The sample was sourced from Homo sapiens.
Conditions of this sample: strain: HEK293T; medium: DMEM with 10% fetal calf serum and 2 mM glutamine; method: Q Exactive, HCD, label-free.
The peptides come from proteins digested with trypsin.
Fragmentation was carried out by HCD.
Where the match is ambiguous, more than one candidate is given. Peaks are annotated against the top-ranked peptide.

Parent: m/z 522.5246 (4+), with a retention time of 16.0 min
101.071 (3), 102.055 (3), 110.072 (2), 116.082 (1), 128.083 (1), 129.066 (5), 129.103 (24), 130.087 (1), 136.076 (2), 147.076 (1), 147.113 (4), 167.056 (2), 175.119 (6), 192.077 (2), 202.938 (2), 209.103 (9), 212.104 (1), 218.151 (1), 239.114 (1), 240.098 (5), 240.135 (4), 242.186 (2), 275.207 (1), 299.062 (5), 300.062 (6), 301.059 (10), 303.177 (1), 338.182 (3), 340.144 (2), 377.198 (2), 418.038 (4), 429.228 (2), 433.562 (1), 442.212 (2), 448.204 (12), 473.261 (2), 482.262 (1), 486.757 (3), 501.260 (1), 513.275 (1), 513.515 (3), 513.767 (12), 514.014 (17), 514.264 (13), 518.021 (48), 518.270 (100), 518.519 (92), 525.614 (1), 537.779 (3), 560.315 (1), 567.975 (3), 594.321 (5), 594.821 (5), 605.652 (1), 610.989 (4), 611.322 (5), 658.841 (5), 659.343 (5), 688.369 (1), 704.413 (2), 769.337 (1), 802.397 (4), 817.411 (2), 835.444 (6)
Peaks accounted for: a1+ 101.071, immonium E 102.055, y1+ 175.119, b2-H2O+ 239.114, b2-NH3+ 240.098, y2+ 303.177, b6-H2O++ 377.198, b7-NH3++ 442.212, y7++ 473.261, y11+++ 482.262, b4+ 514.264, precursor-H2O++++ 518.021, precursor-NH3++++ 518.270, precursor-NH3++++ iso1 518.519, y8++ 537.779, y4+ 560.315, y13+++ 567.975, y9++ 594.321, y9++ iso1 594.821, y14+++ 610.989, y14+++ iso1 611.322, y10++ 658.841, y10++ iso1 659.343, y5+ 688.369, y6+ 817.411
Ranked matches: {"QQEKEKELEKEQEKQR": "99%"}
Modified residues: none | Elemental formula: C86H147N27O33 | Monoisotopic mass: 2086.0655 Da | Error: +1.8 ppm | Share of listed intensity explained: 66% | Backbone bonds with an ion: 13 of 15 | Protein match: Protein PRRC2C (PRRC2C, Q9Y520) | Species: Homo sapiens | Observed mass: 2086.069 Da | Order not fixed by the main ion series: E13-K14